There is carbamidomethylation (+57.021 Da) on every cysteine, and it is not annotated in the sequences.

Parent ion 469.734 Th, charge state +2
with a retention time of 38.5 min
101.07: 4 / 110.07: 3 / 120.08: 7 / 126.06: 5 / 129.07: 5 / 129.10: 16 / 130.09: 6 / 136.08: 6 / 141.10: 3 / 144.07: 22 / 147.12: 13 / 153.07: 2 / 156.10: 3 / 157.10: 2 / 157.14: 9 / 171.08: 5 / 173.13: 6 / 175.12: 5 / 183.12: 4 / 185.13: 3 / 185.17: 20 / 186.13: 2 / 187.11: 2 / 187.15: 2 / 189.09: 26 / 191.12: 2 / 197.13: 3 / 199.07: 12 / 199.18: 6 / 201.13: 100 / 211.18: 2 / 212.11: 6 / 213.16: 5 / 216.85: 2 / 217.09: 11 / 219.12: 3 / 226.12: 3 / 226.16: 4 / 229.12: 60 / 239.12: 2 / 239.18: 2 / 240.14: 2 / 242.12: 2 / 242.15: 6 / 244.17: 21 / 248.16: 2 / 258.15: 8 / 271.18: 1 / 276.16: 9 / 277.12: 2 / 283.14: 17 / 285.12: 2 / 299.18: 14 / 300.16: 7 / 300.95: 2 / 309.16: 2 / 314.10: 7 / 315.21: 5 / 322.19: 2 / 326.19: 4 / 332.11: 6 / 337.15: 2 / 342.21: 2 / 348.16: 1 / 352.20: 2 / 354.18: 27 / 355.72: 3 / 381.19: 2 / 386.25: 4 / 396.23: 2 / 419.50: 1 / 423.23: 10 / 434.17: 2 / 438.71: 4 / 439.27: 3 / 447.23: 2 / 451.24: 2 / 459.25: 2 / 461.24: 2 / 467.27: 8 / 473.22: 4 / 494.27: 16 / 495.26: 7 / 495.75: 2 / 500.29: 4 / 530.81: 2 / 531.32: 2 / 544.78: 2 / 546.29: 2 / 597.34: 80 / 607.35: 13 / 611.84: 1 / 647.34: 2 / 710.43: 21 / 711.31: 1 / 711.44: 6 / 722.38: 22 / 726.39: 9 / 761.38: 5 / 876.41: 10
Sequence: DTDLAFEK
Chance of being right: 99%
PTMs: none | Formula: C41H63N9O16 | Calculated mass: 937.4393 Da | Explained intensity: 23% | Bond coverage: 6 of 7 | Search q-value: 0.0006 | Organism: Brochothrix thermosphacta | Precursor neutral mass: 937.453 Da | Order not fixed by the main ion series: D1-T2
Fragment annotation: y1 147.12, y2 276.16, y3 423.23, y4 494.27, y5 607.35, y6 722.38, b2 217.09, b3 332.11, y1-H2O 129.10, y1-NH3 130.09, y2-H2O 258.15, b2-H2O 199.07, b3-H2O 314.10, a2 189.09, internal-DLA 300.16, internal-AFE 348.16, internal-DLAF 447.23, imm(F) 120.08

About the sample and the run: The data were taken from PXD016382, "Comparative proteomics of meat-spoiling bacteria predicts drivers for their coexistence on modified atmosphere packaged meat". Experimental condition: material: bacterial cells; medium: meat simulation medium; time: exponential growth phase. The proteins were cleaved with trypsin. Fragmentation by HCD; spectra measured on Q Exactive HF-X.